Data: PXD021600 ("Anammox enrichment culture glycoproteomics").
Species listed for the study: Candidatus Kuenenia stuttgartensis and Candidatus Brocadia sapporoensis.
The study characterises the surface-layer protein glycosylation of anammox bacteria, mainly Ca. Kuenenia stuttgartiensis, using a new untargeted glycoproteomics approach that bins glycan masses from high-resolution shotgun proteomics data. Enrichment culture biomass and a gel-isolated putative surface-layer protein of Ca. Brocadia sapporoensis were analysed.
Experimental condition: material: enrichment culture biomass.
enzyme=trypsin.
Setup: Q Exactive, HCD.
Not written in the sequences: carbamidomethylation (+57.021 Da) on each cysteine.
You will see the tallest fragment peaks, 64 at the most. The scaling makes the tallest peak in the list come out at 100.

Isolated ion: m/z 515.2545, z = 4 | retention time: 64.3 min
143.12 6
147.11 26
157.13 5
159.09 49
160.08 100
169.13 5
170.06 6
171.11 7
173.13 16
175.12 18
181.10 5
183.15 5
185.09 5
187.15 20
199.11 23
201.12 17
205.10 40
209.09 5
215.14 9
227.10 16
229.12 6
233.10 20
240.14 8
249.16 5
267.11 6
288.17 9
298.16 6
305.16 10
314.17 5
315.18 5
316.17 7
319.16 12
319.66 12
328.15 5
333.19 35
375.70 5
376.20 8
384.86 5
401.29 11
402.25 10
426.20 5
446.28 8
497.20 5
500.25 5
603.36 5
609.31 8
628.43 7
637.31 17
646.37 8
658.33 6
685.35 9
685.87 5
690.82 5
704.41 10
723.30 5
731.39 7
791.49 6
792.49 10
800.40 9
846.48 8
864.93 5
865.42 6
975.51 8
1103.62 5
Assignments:
W immonium: 159.09
a(2): 205.10
y(2): 333.19
y(1): 147.11
b(2): 233.10
y(13)²⁺: 800.40
y(15)³⁺: 609.31
y(8): 975.51
y(3): 446.28
y(5): 646.37
y(7): 846.48
y(2)-NH3: 316.17
int. LEA: 314.17
y(14)²⁺: 864.93
y(9): 1103.62
int. TPE: 328.15
int. ETEH: 497.20
y(2)-H2O: 315.18
int. PETEHE: 723.30
Candidate: MTPETEHEKESLEALWK
How sure: very high, 99%
Lower-ranked matches: none found
Mods: none
Formula: C90H140N22O31S
Error: +5.5 ppm
Cleavages seen: 10 of 16
Source protein: Uncharacterized protein (KsCSTR_47000, Q1PW34)
Position in protein: 13-29
Taxon: Kuenenia stuttgartiensis
Neutral mass: 2056.989 Da